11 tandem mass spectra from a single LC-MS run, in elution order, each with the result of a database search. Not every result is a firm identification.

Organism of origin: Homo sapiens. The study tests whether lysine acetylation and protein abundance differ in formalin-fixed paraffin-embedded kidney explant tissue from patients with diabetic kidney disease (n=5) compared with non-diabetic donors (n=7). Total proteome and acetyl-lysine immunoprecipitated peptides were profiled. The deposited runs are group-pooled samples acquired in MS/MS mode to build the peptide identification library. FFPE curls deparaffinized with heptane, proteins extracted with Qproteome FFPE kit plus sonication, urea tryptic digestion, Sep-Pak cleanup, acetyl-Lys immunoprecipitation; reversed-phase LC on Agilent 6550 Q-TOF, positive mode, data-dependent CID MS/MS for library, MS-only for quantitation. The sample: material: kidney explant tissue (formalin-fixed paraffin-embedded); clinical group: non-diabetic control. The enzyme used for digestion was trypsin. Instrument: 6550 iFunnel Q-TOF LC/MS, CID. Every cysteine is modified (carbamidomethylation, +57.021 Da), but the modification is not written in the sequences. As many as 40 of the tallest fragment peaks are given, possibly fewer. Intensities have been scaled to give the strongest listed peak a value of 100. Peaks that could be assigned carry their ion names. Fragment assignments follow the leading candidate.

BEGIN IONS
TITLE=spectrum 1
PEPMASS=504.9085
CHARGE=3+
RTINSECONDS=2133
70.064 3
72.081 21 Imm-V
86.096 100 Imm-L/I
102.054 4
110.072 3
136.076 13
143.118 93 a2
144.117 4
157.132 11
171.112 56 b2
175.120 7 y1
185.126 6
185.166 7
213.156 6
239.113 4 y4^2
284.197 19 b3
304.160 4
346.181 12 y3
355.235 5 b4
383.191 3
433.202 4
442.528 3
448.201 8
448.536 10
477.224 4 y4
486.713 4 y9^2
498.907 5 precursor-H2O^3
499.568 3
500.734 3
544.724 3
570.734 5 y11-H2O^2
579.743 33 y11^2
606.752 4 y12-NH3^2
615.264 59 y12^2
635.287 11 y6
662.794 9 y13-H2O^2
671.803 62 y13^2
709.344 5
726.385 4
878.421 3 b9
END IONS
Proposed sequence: GILAADESVGTMGNR and a sodium ion in place of a proton (+21.982 Da), position not fixed by the fragments
Confidence: 90%
Observed mass: 1511.704 Da

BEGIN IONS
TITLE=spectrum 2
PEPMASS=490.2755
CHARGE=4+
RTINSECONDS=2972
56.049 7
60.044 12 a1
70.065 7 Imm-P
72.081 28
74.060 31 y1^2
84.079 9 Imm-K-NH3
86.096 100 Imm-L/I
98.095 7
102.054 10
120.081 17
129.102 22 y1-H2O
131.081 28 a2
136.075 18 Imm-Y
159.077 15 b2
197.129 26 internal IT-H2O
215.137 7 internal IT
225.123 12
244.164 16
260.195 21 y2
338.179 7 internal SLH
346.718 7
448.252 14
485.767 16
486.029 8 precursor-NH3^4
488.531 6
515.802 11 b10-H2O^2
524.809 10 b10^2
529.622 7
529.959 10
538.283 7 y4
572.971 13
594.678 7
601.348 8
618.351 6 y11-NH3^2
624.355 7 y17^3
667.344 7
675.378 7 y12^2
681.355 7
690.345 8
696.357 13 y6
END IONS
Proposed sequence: SASLHLPK[+14.0157]LSITGTYDLK
Confidence: 35%
Observed mass: 1957.073 Da

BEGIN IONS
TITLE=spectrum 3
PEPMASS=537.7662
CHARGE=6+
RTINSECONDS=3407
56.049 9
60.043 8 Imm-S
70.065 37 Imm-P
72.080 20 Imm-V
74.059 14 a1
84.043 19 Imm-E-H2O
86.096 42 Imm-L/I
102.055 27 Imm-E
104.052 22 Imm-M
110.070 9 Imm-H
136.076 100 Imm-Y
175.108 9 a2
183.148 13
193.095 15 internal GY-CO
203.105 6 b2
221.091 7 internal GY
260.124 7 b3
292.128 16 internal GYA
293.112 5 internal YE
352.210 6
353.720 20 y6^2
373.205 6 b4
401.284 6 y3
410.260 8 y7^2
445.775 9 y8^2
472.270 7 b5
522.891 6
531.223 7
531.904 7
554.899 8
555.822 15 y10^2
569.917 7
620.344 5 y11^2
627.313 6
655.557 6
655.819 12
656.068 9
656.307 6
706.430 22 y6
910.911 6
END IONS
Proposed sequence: TTGIVMDSGDGVTHTVPIYEGYALPHAILR plus a potassium ion in place of a proton (+37.956 Da), site not determined
Confidence: 40%
Observed mass: 3220.554 Da

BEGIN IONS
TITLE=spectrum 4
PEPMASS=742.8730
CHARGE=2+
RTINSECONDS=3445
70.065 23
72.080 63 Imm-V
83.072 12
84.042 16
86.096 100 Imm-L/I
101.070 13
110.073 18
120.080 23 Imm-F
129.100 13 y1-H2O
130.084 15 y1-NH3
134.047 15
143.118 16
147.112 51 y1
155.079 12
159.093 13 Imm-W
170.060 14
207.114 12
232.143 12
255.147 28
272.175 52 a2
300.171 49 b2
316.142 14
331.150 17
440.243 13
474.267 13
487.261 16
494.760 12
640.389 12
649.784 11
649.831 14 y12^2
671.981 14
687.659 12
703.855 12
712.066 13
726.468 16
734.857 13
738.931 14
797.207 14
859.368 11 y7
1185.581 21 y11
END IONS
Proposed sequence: WLLAAAGVEFEEK with a sodium ion in place of a proton (+21.982 Da) (unlocalised)
Confidence: 25%
Observed mass: 1483.731 Da

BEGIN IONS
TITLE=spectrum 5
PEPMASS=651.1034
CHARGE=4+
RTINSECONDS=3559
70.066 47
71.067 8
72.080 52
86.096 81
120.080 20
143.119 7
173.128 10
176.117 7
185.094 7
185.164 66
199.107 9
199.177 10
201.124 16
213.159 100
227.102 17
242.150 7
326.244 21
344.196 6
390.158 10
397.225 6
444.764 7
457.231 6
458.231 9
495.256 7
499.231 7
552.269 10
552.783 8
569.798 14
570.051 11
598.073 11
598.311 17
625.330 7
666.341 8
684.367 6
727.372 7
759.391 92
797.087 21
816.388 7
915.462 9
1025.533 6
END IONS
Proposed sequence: none found
Observed mass: 2600.384 Da

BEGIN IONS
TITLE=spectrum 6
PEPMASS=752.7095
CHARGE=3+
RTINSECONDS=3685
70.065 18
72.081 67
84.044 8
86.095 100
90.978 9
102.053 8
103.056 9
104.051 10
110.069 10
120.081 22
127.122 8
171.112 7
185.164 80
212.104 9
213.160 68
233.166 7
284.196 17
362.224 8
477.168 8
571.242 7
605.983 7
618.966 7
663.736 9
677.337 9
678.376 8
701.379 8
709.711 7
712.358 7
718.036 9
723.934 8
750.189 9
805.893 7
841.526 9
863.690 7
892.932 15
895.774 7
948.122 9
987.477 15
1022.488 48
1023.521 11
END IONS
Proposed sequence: unknown
Observed mass: 2255.107 Da

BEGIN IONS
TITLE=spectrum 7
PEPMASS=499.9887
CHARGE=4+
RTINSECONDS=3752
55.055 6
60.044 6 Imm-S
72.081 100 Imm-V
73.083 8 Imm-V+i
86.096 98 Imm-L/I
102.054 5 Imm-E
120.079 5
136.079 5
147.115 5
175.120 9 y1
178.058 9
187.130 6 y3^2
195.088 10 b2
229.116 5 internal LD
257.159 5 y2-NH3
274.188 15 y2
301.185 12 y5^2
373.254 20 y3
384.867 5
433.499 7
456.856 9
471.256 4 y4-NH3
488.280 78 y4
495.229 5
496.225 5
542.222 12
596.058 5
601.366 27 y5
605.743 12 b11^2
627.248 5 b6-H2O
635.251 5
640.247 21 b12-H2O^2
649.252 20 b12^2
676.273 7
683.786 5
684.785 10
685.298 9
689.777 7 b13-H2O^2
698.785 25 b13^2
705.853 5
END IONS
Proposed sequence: GHYTEGAELVDSVLDVVR + a potassium ion in place of a proton (+37.956 Da) (site open)
Confidence: 40%
Observed mass: 1995.926 Da

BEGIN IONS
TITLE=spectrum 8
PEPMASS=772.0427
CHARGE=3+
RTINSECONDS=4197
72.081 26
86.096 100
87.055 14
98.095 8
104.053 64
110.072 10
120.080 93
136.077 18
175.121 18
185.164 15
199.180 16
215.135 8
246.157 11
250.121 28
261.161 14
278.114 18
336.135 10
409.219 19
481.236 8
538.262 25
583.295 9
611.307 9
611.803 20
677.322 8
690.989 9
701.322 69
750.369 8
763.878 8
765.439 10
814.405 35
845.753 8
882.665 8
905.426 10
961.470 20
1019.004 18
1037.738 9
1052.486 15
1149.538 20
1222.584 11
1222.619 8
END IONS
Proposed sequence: unassigned
Observed mass: 2313.106 Da

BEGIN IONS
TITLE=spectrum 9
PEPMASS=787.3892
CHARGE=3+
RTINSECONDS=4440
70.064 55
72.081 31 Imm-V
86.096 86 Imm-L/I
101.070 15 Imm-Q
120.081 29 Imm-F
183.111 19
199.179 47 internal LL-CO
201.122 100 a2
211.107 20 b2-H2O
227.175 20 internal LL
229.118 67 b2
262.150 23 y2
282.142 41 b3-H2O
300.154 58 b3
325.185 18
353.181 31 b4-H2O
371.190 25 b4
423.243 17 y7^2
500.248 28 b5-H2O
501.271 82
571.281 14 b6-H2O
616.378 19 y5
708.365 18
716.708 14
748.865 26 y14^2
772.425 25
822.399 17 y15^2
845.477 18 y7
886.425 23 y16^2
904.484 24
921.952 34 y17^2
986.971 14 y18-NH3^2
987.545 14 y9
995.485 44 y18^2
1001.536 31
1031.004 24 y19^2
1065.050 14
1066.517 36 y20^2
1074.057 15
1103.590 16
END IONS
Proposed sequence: EVAAFAQFGSDLDAATQQLLSR and a sodium ion in place of a proton (+21.982 Da), position not fixed by the fragments
Confidence: 90%
Observed mass: 2359.146 Da

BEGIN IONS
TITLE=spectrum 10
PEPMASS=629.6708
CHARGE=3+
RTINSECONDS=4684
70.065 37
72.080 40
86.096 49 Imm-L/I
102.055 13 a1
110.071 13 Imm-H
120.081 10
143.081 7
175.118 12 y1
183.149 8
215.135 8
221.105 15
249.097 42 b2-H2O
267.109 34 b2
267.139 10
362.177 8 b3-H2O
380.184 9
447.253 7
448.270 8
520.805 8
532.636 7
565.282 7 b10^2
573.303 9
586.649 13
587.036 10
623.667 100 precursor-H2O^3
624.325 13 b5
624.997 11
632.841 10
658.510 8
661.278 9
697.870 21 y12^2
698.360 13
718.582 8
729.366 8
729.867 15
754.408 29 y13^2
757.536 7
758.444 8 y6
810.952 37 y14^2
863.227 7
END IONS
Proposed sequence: EHLLMALADLDELLIR plus a sodium ion in place of a proton (+21.982 Da), site not determined
Confidence: 25%
Observed mass: 1885.991 Da

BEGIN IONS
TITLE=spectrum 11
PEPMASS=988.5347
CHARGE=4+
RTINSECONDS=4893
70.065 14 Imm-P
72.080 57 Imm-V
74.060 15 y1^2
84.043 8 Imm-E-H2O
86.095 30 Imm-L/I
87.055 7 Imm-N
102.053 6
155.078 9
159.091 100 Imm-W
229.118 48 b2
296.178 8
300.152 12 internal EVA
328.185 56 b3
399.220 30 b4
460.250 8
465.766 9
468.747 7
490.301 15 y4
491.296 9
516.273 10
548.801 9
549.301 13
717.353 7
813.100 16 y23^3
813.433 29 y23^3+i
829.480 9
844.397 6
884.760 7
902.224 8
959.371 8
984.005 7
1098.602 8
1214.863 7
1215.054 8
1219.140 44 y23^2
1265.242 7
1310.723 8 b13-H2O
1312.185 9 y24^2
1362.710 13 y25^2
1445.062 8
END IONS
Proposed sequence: VEVAPGYVVTVLTWPGTN[+0.9840]PTLSSILLNSHTDVVPVFK
Confidence: 30%
Other possibilities: VEVAPGYVVTVLTWPGTNPTLSSILLN[+0.9840]SHTDVVPVFK (20%)
Observed mass: 3950.110 Da